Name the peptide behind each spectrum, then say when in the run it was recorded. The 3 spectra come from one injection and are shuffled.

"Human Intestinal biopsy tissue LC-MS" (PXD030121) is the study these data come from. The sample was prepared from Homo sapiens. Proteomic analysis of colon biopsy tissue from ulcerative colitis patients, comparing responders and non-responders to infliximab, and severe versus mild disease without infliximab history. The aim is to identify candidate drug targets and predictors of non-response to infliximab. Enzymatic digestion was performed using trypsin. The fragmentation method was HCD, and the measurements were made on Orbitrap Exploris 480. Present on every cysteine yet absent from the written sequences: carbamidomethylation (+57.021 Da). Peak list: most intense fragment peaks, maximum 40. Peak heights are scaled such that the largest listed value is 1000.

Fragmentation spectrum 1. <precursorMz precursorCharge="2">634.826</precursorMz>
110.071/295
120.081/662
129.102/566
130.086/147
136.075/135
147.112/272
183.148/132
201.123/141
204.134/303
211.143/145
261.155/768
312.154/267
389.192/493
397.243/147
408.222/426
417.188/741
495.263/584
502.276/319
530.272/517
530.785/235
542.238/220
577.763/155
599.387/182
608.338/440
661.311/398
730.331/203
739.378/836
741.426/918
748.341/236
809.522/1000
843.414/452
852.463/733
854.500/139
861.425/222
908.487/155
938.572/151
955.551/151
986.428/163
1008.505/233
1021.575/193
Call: CSSRAVSIFNK (confidence 99%)
Annotation:
110.071/295 "unassigned"
120.081/662 "imm. F"
129.102/566 "y1-H2O"
130.086/147 "y1-NH3"
136.075/135 "unassigned"
147.112/272 "y1"
183.148/132 "unassigned"
201.123/141 "unassigned"
204.134/303 "unassigned"
211.143/145 "unassigned"
261.155/768 "y2"
312.154/267 "unassigned"
389.192/493 "unassigned"
397.243/147 "unassigned"
408.222/426 "y3"
417.188/741 "unassigned"
495.263/584 "unassigned"
502.276/319 "unassigned"
530.272/517 "unassigned"
530.785/235 "unassigned"
542.238/220 "unassigned"
577.763/155 "unassigned"
599.387/182 "unassigned"
608.338/440 "y5"
661.311/398 "b6"
730.331/203 "b7-H2O"
739.378/836 "unassigned"
741.426/918 "unassigned"
748.341/236 "b7"
809.522/1000 "unassigned"
843.414/452 "b8-H2O"
852.463/733 "unassigned"
854.500/139 "unassigned"
861.425/222 "b8"
908.487/155 "unassigned"
938.572/151 "unassigned"
955.551/151 "unassigned"
986.428/163 "unassigned"
1008.505/233 "unassigned"
1021.575/193 "y9"
Eluted at 74.2 min

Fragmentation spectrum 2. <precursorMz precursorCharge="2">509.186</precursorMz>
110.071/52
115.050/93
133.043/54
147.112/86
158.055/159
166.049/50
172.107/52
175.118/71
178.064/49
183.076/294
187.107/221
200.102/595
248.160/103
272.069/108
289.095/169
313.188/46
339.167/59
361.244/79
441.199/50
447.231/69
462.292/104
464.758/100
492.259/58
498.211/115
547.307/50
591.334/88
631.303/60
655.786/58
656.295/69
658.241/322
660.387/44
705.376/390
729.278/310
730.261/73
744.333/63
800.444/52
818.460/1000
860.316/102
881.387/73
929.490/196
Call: [Carbamyl]-NMACYCR (confidence 85%)
Annotation:
110.071/52 "unassigned"
115.050/93 "unassigned"
133.043/54 "imm. C(cam)"
147.112/86 "unassigned"
158.055/159 "b1"
166.049/50 "unassigned"
172.107/52 "unassigned"
175.118/71 "y1"
178.064/49 "unassigned"
183.076/294 "unassigned"
187.107/221 "unassigned"
200.102/595 "unassigned"
248.160/103 "unassigned"
272.069/108 "b2-NH3"
289.095/169 "b2"
313.188/46 "unassigned"
339.167/59 "unassigned"
361.244/79 "unassigned"
441.199/50 "unassigned"
447.231/69 "unassigned"
462.292/104 "unassigned"
464.758/100 "unassigned"
492.259/58 "unassigned"
498.211/115 "y3"
547.307/50 "unassigned"
591.334/88 "unassigned"
631.303/60 "unassigned"
655.786/58 "unassigned"
656.295/69 "unassigned"
658.241/322 "y4"
660.387/44 "unassigned"
705.376/390 "unassigned"
729.278/310 "y5"
730.261/73 "unassigned"
744.333/63 "unassigned"
800.444/52 "unassigned"
818.460/1000 "unassigned"
860.316/102 "y6"
881.387/73 "unassigned"
929.490/196 "unassigned"
Eluted at 16.0 min

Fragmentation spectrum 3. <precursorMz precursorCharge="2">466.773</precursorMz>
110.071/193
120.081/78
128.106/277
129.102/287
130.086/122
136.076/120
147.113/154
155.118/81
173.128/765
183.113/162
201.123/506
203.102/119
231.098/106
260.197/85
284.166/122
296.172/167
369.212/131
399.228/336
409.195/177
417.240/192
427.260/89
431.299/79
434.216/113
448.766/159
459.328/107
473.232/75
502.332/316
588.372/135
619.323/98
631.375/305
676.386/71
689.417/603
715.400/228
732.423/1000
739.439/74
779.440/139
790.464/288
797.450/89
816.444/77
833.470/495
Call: VTTEAK[Carbamyl]LK (confidence 90%)
Annotation:
110.071/193 "unassigned"
120.081/78 "unassigned"
128.106/277 "unassigned"
129.102/287 "y1-H2O"
130.086/122 "y1-NH3"
136.076/120 "unassigned"
147.113/154 "y1"
155.118/81 "unassigned"
173.128/765 "a2"
183.113/162 "b2-H2O"
201.123/506 "b2"
203.102/119 "int. TT"
231.098/106 "int. TE"
260.197/85 "y2"
284.166/122 "unassigned"
296.172/167 "unassigned"
369.212/131 "unassigned"
399.228/336 "unassigned"
409.195/177 "unassigned"
417.240/192 "y7^2"
427.260/89 "unassigned"
431.299/79 "y3"
434.216/113 "unassigned"
448.766/159 "unassigned"
459.328/107 "unassigned"
473.232/75 "int. TEAK[Carbamyl]"
502.332/316 "y4"
588.372/135 "unassigned"
619.323/98 "unassigned"
631.375/305 "y5"
676.386/71 "unassigned"
689.417/603 "unassigned"
715.400/228 "y6-NH3"
732.423/1000 "y6"
739.439/74 "unassigned"
779.440/139 "unassigned"
790.464/288 "unassigned"
797.450/89 "unassigned"
816.444/77 "y7-NH3"
833.470/495 "y7"
Eluted at 11.6 min